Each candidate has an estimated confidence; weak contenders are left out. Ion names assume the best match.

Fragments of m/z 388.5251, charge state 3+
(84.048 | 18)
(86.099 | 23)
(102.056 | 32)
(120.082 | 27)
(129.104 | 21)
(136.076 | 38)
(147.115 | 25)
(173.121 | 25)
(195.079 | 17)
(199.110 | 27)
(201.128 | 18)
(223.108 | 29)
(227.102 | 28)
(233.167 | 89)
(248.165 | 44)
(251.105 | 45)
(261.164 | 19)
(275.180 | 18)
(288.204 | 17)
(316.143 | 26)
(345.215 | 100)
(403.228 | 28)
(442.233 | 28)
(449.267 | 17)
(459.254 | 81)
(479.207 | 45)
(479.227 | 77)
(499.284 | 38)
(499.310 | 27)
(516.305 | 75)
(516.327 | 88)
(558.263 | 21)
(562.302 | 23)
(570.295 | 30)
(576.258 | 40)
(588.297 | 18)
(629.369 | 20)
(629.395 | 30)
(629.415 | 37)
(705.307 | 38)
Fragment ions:
| m/z | ion |
|---|---|
| 345.215 | y3 |
| 459.254 | y4 |
| 251.105 | b2 |
| 479.207 | b4 |
| 248.165 | y2 |
| 576.258 | b5 |
| 136.076 | immonium Y |
| 705.307 | b6 |
| 102.056 | immonium E |
| 570.295 | y5-H2O |
| 223.108 | a2 |
| 227.102 | int(PE) |
| 442.233 | y4-NH3 |
| 147.115 | y1 |
| 86.099 | immonium L/I |
| 558.263 | b5-H2O |
| 588.297 | y5 |
Call: YSLDPENPTK
Posterior probability: 99%
Mods: none
Chemical formula: C51H78N12O19
Theoretical neutral mass: 1162.5506 Da
Explained intensity: 46%
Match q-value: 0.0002
Residues whose order the peaks leave open: Y1-S2, L3-D4

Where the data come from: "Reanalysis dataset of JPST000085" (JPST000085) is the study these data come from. Species of origin: Homo sapiens. The peptides result from digestion with trypsin. The spectra were recorded on TripleTOF 5600.